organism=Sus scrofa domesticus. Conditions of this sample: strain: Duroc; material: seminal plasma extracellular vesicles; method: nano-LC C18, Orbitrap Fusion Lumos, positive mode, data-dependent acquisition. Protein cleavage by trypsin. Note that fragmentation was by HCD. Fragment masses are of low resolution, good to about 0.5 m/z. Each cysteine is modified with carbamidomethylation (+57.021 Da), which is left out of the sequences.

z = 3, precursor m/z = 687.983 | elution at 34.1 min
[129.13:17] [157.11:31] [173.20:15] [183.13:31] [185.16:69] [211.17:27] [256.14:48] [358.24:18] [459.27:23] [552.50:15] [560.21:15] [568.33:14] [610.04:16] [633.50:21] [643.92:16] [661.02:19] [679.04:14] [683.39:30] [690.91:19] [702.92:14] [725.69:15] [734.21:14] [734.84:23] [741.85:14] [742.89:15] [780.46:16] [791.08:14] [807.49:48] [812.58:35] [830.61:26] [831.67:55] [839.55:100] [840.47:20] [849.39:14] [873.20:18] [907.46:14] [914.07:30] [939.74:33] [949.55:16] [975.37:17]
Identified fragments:
* 459.27 = y3 +HRM(+15.99)
* 661.02 = y10(2+)
* 734.21 = y11(2+) +F
* 791.08 = y12(2+) +L
* 560.21 = y13(3+) +P
* 939.74 = y15(2+) +AE
* 975.37 = y16(2+) +A
* 185.16 = b2 +IA
* 256.14 = b3 +A
* 830.61 = y13-H2O(2+)
* 157.11 = a2
* 839.55 = y13(2+) or y6
Rank 1: IAAEPLFTGYCNHEHRM(+15.99)
Reliability: 95%
Modifications: oxidation on M17; Chemical formula: C89H132N26O27S2; Theoretical neutral mass: 2060.9197 Da; Cleavages seen: 8 of 16; From protein: Beta-hexosaminidase subunit beta (HEXB, Q29548); Position in protein: 515-531; Observed mass: 2060.927 Da; Peptide ends: one end was not made by the enzyme